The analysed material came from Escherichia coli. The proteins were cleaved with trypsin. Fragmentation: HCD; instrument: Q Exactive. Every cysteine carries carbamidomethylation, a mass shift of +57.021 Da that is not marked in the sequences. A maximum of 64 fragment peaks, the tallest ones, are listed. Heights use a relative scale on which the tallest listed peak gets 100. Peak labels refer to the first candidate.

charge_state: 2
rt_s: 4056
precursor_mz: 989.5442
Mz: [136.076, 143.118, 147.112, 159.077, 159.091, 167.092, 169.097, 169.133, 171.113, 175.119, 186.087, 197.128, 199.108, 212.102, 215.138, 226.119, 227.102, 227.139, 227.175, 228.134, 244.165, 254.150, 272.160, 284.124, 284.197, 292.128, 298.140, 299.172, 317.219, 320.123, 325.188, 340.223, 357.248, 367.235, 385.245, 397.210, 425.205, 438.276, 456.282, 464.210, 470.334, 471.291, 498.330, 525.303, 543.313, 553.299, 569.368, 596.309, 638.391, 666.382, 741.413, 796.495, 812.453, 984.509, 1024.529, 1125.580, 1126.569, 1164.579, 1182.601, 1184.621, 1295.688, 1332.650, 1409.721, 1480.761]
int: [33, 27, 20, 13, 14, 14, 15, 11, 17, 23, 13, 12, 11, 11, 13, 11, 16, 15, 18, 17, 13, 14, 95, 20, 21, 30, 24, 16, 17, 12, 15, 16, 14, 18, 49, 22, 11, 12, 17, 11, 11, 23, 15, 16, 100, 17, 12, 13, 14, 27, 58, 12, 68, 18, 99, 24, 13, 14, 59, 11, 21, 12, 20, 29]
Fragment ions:
int GI-CO	143.118
y1	147.112
b2	159.077
int AP	169.097
int GI	171.113
int AN	186.087
int TP	199.108
int PE	227.102
int IL	227.175
int NL	228.134
a3	244.165
b3-H2O	254.150
b3	272.160
int PDA	284.124
int GIL	284.197
int PEA	298.140
int LAN	299.172
y3	317.219
a4	357.248
b4-H2O	367.235
b4	385.245
int PEAV	397.210
int PTPE	425.205
a5	470.334
b5	498.330
y5-H2O	525.303
y5	543.313
b6	569.368
b7-NH3	666.382
y7	741.413
b8	796.495
y8	812.453
y10	1024.529
y11	1125.580
y12-H2O	1164.579
y12	1182.601
y13	1295.688
y14	1409.721
y15	1480.761
Peptide call: TGILLANLGTPDAPTPEAVK (confidence 99%)
Mods: none
Chemical formula: C88H148N22O29
Theoretical neutral mass: 1977.0783 Da
Precursor error: -2.2 ppm
Cleavages seen: 14 of 19
Precursor neutral mass: 1977.074 Da